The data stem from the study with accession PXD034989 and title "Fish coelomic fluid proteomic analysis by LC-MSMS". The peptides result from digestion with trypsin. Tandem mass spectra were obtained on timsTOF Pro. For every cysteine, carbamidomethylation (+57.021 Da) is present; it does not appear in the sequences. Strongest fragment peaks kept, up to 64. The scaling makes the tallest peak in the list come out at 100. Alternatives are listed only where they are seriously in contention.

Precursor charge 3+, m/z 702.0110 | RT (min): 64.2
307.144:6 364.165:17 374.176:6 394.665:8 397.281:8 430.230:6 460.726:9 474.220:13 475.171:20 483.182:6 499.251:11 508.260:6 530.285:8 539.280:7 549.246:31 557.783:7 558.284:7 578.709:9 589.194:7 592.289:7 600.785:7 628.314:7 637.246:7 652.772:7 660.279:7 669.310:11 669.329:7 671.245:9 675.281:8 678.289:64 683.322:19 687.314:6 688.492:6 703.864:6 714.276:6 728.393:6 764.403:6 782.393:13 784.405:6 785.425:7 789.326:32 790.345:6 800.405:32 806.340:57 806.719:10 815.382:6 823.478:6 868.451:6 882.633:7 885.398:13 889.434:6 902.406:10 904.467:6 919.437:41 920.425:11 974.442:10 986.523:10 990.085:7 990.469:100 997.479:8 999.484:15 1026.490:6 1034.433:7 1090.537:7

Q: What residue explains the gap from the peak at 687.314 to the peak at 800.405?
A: gap=113.091; residue=leucine or isoleucine (L/I); residue mass=113.084

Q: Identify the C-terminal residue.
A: Lysine, symbol K.

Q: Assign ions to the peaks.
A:
* 307.14 = y2
* 364.17 = y3
* 549.25 = y5
* 678.29 = y6
* 806.34 = y7
* 919.44 = y8
* 990.47 = y9
* 558.28 = b5
* 687.31 = b6
* 800.41 = b7
* 660.28 = y6-H2O
* 789.33 = y7-NH3
* 902.41 = y8-NH3
* 600.79 = y11-NH3^2
* 669.31 = b6-H2O
* 782.39 = b7-H2O
* 997.48 = b9-H2O
* 530.29 = a5
* 475.17 = int(SEEE)

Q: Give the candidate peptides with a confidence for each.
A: VLSEEEISQVALQEGQGCK
Assignment confidence: secure

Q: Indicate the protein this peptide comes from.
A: Pentraxin 3 (ptx3a, A0A8D0D8I8, Sander lucioperca), residues 426 to 444.

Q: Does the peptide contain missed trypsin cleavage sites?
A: None.